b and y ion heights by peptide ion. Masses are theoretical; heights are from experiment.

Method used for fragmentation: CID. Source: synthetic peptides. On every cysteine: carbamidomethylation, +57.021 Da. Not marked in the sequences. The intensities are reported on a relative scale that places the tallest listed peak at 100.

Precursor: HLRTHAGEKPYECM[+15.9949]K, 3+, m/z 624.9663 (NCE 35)
251.150/10[b2] 358.701/7[b6^2] 387.212/13[b7^2] 407.251/10[b3] 451.733/30[b8^2] 454.179/17[y3] 486.220/10[y7^2] 508.299/7[b4]
515.781/100[b9^2] 550.741/3[y8^2] 564.307/10[b10^2] 579.252/17[y9^2] 583.221/17[y4] 614.770/23[y10^2] 645.358/23[b5] 710.360/23[b12^2]
716.395/13[b6] 773.417/10[b7] 790.375/10[b13^2] 811.874/10[y13^2] 843.338/67[y6] 863.893/20[b14^2] 868.416/7[y14^2] 902.459/10[b8]
971.432/7[y7] 1030.554/10[b9]

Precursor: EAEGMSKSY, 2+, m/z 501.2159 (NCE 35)
182.081/21[y1] 201.087/3[b2] 269.113/24[y2] 330.130/3[b3] 387.151/2[b4] 397.208/15[y3] 401.176/9[y7^2] 410.679/2[b8^2]
484.240/100[y4] 518.192/4[b5] 605.224/2[b6] 615.281/10[y5] 672.302/30[y6] 733.319/9[b7] 801.345/10[y7] 820.351/10[b8]

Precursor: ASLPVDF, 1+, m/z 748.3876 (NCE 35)
281.113/2[y2] 369.213/1[b4] 468.282/7[b5] 477.234/100[y4] 583.309/37[b6] 590.318/22[y5]

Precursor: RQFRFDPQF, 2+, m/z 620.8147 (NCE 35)
294.145/1[y2] 391.198/17[y3] 425.720/100[b6^2] 538.275/2[b8^2] 588.336/2[b4] 850.432/26[b6]

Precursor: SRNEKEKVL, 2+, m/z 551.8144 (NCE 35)
231.170/2[y2] 244.140/1[b2] 358.183/1[b3] 359.265/3[y3] 372.685/2[b6^2] 436.733/63[b7^2] 486.267/100[b8^2] 487.226/41[b4]
488.308/4[y4] 615.321/10[b5] 616.403/7[y5] 744.363/10[b6] 745.445/3[y6] 872.458/8[b7]

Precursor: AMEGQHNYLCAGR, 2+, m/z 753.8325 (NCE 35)
232.140/4[y2] 303.178/7[y3] 332.127/4[b3] 389.149/4[b4] 463.208/38[y4] 495.732/29[y8^2] 517.208/5[b5] 559.762/3[y9^2]
576.292/43[y5] 588.272/65[y10^2] 602.747/4[b10^2] 638.266/7[b11^2] 652.794/51[y11^2] 654.266/33[b6] 666.777/2[b12^2] 718.314/29[y12^2]
739.356/47[y6] 768.309/16[b7] 853.398/99[y7] 931.373/22[b8] 990.457/100[y8] 1044.457/26[b9] 1118.516/10[y9] 1175.537/20[y10]
1204.487/9[b10] 1275.525/10[b11] 1304.580/7[y11] 1332.546/5[b12]

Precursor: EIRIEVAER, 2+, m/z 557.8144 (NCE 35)
175.119/5[y1] 375.199/3[y3] 399.235/2[b3] 436.751/2[y7^2] 474.267/9[y4] 493.293/100[y8^2] 512.319/2[b4] 603.310/5[y5]
641.362/6[b5] 716.394/7[y6] 740.430/2[b6] 811.467/6[b7] 940.510/11[b8]

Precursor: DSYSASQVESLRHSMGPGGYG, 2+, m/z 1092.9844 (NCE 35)
353.146/2[y4] 366.130/2[b3] 450.198/18[y5] 453.162/2[b4] 507.220/22[y6] 509.730/2[y10^2] 524.199/4[b5] 566.272/2[y11^2]
609.788/13[y12^2] 611.231/4[b6] 638.260/11[y7] 662.312/2[b12^2] 674.309/2[y13^2] 723.843/4[y14^2] 725.292/12[y8] 730.842/3[b13^2]
739.289/2[b7] 774.358/4[b14^2] 787.873/5[y15^2] 831.389/19[y16^2] 838.358/8[b8] 839.878/4[b15^2] 862.351/30[y9] 866.907/13[y17^2]
868.389/10[b16^2] 910.423/21[y18^2] 916.915/6[b17^2] 945.426/19[b18^2] 967.400/4[b9] 973.937/29[b19^2] 991.955/14[y19^2] 1018.452/100[y10]
1035.471/85[y20^2] 1054.432/10[b10] 1055.468/57[b20^2] 1131.536/14[y11] 1167.516/4[b11] 1218.568/52[y12] 1323.618/39[b12] 1347.611/58[y13]
1446.679/26[y14] 1460.676/33[b13] 1547.708/15[b14] 1574.738/7[y15] 1661.770/14[y16] 1678.749/35[b15] 1732.807/2[y17] 1735.770/17[b16]
1819.839/1[y18]

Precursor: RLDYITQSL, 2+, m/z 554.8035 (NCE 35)
219.134/32[y2] 270.192/2[b2] 347.193/14[y3] 381.711/4[b6^2] 385.219/5[b3] 445.740/6[b7^2] 448.240/45[y4] 489.256/100[b8^2]
548.283/8[b4] 561.324/1[y5] 661.367/79[b5] 724.388/2[y6] 762.414/30[b6] 890.473/73[b7] 977.505/19[b8]

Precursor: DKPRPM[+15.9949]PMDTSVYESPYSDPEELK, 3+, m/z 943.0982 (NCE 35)
365.685/1[y6^2] 371.189/1[b6^2] 389.239/2[y3] 485.236/2[b8^2] 497.283/1[b4] 539.259/10[y9^2] 542.749/6[b9^2] 582.775/6[y10^2]
615.335/48[y5] 636.789/4[b11^2] 686.323/25[b12^2] 728.828/6[y12^2] 730.362/9[y6] 741.371/4[b6] 767.855/27[b13^2] 778.362/4[y13^2]
817.394/12[y7] 821.878/3[y14^2] 832.376/71[b14^2] 838.424/1[b7] 872.402/5[y15^2] 875.892/100[b15^2] 924.419/15[b16^2] 969.464/2[b8]
980.457/10[y8] 1005.950/10[b17^2] 1043.962/2[y18^2] 1049.466/13[b18^2] 1077.510/99[y9] 1084.491/9[b9] 1106.980/64[b19^2] 1117.479/1[y19^2]
1155.506/2[b20^2] 1164.542/65[y10] 1166.006/26[y20^2] 1185.539/4[b10] 1220.028/3[b21^2] 1244.056/2[y21^2] 1272.571/2[b11] 1284.549/18[b22^2]
1292.583/12[y22^2] 1293.584/30[y11] 1341.091/6[b23^2] 1356.630/1[y23^2] 1371.640/8[b12] 1456.648/24[y12] 1534.703/2[b13] 1555.716/2[y13]
1663.745/3[b14] 1743.796/4[y15] 1750.777/2[b15]